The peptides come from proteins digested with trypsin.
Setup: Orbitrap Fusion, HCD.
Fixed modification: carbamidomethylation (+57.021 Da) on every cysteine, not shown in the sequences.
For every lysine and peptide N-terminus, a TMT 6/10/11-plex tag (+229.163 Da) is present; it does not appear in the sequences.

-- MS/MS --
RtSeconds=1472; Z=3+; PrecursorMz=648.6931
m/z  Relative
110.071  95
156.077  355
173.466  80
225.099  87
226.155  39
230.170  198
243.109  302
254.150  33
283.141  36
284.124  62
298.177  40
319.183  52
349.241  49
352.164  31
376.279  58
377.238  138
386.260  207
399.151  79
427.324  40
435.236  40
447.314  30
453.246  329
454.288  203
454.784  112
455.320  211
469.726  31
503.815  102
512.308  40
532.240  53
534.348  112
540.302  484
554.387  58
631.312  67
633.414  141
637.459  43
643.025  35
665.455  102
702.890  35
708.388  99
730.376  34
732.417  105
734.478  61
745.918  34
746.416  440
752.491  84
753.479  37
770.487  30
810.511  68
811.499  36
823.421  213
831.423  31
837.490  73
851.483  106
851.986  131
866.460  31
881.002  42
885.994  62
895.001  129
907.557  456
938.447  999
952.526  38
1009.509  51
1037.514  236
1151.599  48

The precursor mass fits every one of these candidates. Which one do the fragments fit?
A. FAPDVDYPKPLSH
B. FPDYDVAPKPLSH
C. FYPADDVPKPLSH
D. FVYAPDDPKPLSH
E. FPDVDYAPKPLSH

(C)
Compare the matched b and y ions: 11 for A, 11 for B, 16 for C, 11 for D and 11 for E.

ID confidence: 0.99
Matched peaks: 110.071: immonium H, 156.077: y1, 225.099: y2-H2O, 230.170: cleaved tag, 243.109: y2, 284.124: int. PAD, 298.177: int. PLS, 349.241: a1, 377.238: b1, 399.151: int. PADD, 427.324: int. PK-CO, 435.236: y4-H2O, 453.246: y4, 455.320: int. PK, 503.815: y7²⁺, 512.308: a2, 540.302: b2, 554.387: int. VPK, 665.455: int. PKPL, 702.890: y11²⁺, 708.388: b4, 746.416: b9²⁺, 752.491: int. PKPLS, 810.511: y5, 823.421: b5, 851.483: b11²⁺, 851.986: b11²⁺ isotope, 885.994: b12-H2O²⁺, 895.001: b12²⁺, 907.557: y6, 938.447: b6, 1037.514: b7